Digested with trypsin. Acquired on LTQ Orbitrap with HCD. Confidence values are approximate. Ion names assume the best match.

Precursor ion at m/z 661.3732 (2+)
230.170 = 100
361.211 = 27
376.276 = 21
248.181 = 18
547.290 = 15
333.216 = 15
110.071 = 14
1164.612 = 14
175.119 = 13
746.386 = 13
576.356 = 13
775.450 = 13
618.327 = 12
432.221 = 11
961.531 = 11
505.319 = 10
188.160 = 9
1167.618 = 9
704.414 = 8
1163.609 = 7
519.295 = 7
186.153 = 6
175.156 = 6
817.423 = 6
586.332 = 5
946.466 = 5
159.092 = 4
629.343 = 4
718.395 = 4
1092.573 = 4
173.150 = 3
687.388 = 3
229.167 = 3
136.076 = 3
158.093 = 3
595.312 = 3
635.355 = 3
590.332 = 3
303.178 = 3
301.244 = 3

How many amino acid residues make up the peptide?
Length: 7 residues.

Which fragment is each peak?
y1 +K[TMT6plex] (376.276); y2 +E (505.319); y3 +A (576.356); y4 +Q (704.414); y5 +A (775.450); y6 +W (961.531); b1 +[TMT6plex]-M (361.211); b2 +W (547.290); b3 +A (618.327); b4 +Q (746.386); b5 +A (817.423); b6 +E (946.466); y4-NH3 (687.388); a1 (333.216); a2 (519.295); a3 (590.332); a4 (718.395); immonium W (159.092); intact tag (230.170)

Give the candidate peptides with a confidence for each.
[TMT6plex]-MWAQAEK[TMT6plex] (99%)

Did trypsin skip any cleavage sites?
No, none.

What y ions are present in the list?
y1, y2, y3, y4, y5 and y6.

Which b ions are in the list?
b1, b2, b3, b4, b5 and b6.